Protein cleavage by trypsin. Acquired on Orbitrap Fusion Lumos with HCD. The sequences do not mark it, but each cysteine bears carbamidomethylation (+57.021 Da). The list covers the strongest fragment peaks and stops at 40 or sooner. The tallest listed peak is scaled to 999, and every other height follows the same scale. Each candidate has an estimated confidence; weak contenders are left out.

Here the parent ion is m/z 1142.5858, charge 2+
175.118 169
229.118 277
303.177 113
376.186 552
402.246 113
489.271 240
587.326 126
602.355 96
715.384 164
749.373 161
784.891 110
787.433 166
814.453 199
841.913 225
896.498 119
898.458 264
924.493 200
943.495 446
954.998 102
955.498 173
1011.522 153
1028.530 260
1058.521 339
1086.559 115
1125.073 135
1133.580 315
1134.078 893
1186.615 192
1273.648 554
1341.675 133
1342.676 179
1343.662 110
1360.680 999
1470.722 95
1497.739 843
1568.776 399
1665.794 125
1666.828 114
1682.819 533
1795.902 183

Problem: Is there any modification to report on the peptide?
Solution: No, none to report.

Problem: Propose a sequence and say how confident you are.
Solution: {"VEFLLNAHSSKDEVQNAVQR": "99%"}

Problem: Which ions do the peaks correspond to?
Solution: 175.12: y1, 229.12: b2, 303.18: y2, 376.19: b3, 402.25: y3, 489.27: b4, 587.33: y5, 602.36: b5, 715.38: y6, 749.37: y13^2, 784.89: y14^2, 787.43: b7, 814.45: y7, 841.91: y15^2, 896.50: a8, 898.46: y16^2, 924.49: b8, 943.50: y8, 955.00: y17^2, 955.50: y17^2 13C, 1011.52: b9, 1028.53: y18^2, 1058.52: y9, 1133.58: p-H2O^2, 1134.08: p-NH3^2, 1186.62: y10, 1273.65: y11, 1341.68: b12, 1342.68: y12-H2O, 1343.66: y12-NH3, 1360.68: y12, 1470.72: b13, 1497.74: y13, 1568.78: y14, 1665.79: y15-NH3, 1682.82: y15, 1795.90: y16

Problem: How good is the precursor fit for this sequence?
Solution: Since the calculated m/z is 1142.5877, the error works out to -1.6 ppm.